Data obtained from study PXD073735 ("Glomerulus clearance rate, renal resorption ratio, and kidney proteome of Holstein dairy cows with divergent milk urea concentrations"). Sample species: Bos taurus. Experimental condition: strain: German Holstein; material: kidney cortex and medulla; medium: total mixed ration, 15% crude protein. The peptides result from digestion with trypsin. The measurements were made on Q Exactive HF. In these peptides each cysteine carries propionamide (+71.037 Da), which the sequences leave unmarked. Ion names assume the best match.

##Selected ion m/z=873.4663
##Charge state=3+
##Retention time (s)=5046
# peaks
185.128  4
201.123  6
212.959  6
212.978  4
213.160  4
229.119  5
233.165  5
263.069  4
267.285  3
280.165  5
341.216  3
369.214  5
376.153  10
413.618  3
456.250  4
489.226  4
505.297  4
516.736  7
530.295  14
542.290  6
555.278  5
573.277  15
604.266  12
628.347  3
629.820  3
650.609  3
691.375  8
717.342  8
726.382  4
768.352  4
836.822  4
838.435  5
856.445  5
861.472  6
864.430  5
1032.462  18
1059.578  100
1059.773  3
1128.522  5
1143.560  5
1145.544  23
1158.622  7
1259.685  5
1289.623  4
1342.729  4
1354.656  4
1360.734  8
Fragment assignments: {"201.123": "a2", "229.119": "b2", "263.069": "internal DM[Oxidation]", "341.216": "internal NLL", "369.214": "internal PTGL", "376.153": "b3", "505.297": "y5", "530.295": "y10^2", "604.266": "b5", "691.375": "y6", "717.342": "b6", "861.472": "y8", "1032.462": "b9", "1059.578": "y10", "1128.522": "b10-17", "1145.544": "b10", "1259.685": "y12", "1342.729": "y13-18", "1360.734": "y13"}
Proposed peptide: LDM[Oxidation]LDLSNNLLTTVPTGLWTSLGK
Posterior probability: 99%
PTMs: oxidation on M3; Molecular formula: C116H192N28O38S; Calculated mass: 2617.3673 Da; Matched intensity: 65%; Bond coverage: 12 of 23; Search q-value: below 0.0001; Protein match: Leucine rich alpha-2-glycoprotein 1 (LRG1, A0AAA9TBW3); Protein's organism: Bos taurus; Residues the ladder does not order: L1-D2, L4-D5, S7-N9, T13-V14, P15-T16, G17-L18, T20-K24